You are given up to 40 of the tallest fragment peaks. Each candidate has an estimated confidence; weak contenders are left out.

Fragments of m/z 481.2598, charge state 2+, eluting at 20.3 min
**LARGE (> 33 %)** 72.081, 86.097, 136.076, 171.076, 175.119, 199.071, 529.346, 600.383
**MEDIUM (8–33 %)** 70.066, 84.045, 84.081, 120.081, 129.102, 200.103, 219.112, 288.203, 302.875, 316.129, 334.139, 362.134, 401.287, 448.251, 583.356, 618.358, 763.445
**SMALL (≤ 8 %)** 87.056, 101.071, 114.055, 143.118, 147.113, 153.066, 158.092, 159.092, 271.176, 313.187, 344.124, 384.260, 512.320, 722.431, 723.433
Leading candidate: [Delta:H(2)C(2)]-DGYAQILR
Certainty: probable
Theoretical neutral mass: 960.5029 Da | Error: +2.3 ppm | Backbone bonds with an ion: 6 of 7 | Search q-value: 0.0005 | Neutral mass: 960.505 Da | Order not shown by the fragments: D1-G2
Marked peaks: {"Q-NH3 immonium": 84.045, "L/I immonium": 86.097, "Q immonium": 101.071, "a1": 114.055, "Y immonium": 136.076, "y1-NH3": 158.092, "a2": 171.076, "y1": 175.119, "b2": 199.071, "internal-AQ": 200.103, "y2-NH3": 271.176, "y2": 288.203, "internal-AQI": 313.187, "a3": 334.139, "b3-H2O": 344.124, "b3": 362.134, "y3-NH3": 384.260, "y3": 401.287, "y4-NH3": 512.320, "y4": 529.346, "y5-NH3": 583.356, "y5": 600.383, "y6": 763.445}

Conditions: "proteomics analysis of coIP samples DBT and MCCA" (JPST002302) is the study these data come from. Sample organism: Mus musculus. The sample: treatment: IgG control pull-down. Cleaved with trypsin. Spectra were acquired by HCD fragmentation; the instrument was Q Exactive.